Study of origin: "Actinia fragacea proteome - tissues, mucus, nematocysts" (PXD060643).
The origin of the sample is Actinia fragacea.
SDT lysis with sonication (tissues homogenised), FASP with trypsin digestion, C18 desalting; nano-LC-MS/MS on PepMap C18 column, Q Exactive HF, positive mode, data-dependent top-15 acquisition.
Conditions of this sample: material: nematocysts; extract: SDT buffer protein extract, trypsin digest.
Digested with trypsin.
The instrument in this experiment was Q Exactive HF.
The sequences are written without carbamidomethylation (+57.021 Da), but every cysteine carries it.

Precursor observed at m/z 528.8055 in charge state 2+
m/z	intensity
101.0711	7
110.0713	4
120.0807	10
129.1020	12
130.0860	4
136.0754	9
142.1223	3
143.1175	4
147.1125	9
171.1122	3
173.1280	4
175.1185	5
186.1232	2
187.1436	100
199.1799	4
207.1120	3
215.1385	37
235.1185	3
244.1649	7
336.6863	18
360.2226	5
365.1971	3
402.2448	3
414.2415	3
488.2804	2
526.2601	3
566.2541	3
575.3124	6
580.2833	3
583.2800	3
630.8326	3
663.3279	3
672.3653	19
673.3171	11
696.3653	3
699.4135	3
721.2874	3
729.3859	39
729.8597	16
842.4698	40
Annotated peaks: 101.07 immonium Q, 129.10 y_1-H2O, 130.09 y_1-NH3, 143.12 int LG-CO, 147.11 y_1, 171.11 int LG, 187.14 a_2, 215.14 b_2, 336.69 y_6 2+, 360.22 y_3, 365.20 y_7 2+, 488.28 y_4, 526.26 int PSQNV, 575.31 y_5, 672.37 y_6, 729.39 y_7, 842.47 y_8
Top candidate: TILGPSQNVK (high, 99%)
Mods: none
Monoisotopic mass: 1055.5975 Da
Intensity explained: 74%
Bond coverage: 7 of 9
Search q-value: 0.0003
Protein: Mitochondrial-processing peptidase subunit beta (LOC116305449, A0A6P8IZ41)
Position in protein: 207-216
Order taken from the database: T1-I2, N8-V9